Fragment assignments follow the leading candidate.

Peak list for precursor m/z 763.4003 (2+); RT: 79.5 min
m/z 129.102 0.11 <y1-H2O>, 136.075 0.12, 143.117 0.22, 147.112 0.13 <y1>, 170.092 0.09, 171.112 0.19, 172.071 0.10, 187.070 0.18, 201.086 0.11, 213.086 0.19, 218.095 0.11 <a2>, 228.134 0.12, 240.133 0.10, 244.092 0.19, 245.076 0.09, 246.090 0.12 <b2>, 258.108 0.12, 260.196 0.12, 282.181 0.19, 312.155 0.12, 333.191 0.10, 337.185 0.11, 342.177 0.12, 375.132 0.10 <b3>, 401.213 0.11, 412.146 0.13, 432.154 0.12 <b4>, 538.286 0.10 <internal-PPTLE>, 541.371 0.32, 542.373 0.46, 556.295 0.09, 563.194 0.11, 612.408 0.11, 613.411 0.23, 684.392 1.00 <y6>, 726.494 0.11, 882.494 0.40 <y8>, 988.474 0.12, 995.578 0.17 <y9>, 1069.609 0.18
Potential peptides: {"NMEGVIPTPPTLEK": "high"}
Formula: C67H112N16O22S | Precursor mass error: +0.2 ppm | Intensity explained: 34% | Bond coverage: 7 of 13 | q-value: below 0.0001 | Protein: Proteasome subunit beta (g.5526, A0A1B6EQR0) | Residues whose order the peaks leave open: N1-M2, P7-T8, P9-E13

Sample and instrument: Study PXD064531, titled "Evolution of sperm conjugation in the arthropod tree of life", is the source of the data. The sample: organism: Cuerna striata; material: spermatostyles (pooled from several males); extract: SDS-PAGE gel slice, in-gel tryptic digest; fraction: gel slice 3. Digested with trypsin. These spectra were measured on Orbitrap Fusion Lumos.